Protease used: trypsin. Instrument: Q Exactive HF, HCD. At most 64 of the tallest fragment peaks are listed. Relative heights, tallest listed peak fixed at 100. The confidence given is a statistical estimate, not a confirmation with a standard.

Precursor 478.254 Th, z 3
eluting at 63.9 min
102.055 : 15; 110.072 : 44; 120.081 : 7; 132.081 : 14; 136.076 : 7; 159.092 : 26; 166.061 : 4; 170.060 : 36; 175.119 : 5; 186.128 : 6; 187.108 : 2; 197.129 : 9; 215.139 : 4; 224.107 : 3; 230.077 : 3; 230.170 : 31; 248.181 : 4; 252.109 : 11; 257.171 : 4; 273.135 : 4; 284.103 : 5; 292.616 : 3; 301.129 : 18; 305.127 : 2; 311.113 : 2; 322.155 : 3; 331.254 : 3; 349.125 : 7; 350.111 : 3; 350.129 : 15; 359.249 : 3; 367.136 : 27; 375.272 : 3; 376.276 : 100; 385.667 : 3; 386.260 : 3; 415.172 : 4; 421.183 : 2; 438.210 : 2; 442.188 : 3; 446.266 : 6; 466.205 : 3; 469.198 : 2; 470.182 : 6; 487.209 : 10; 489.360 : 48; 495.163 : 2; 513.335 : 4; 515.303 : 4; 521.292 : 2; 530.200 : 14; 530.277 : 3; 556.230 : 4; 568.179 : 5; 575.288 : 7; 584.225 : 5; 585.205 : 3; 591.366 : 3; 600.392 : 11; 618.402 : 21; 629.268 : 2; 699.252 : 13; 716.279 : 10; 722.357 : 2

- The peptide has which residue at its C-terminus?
  Lysine, i.e. K.

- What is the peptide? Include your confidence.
  WYHNDVELK[TMT6plex], 99%

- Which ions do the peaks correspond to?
  102.055 (immonium E) | 110.072 (immonium H) | 136.076 (immonium Y) | 159.092 (immonium W) | 230.077 (internal-ND) | 230.170 (intact tag) | 252.109 (internal-HN) | 292.616 (b4-NH3 2+) | 301.129 (b4 2+) | 322.155 (a2) | 350.129 (b5-NH3 2+) | 359.249 (y1-NH3) | 367.136 (internal-HND) | 376.276 (y1) | 415.172 (internal-YHN) | 466.205 (internal-HNDV) | 469.198 (b3-H2O) | 487.209 (b3) | 489.360 (y2) | 530.200 (internal-YHND) | 584.225 (b4-NH3) | 600.392 (y3-H2O) | 618.402 (y3) | 699.252 (b5-NH3) | 716.279 (b5)

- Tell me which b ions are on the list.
  b3, b4 and b5.

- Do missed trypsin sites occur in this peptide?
  No missed sites.

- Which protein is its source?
  Titin (Ttn, A2ASS6), residues 2305 to 2313.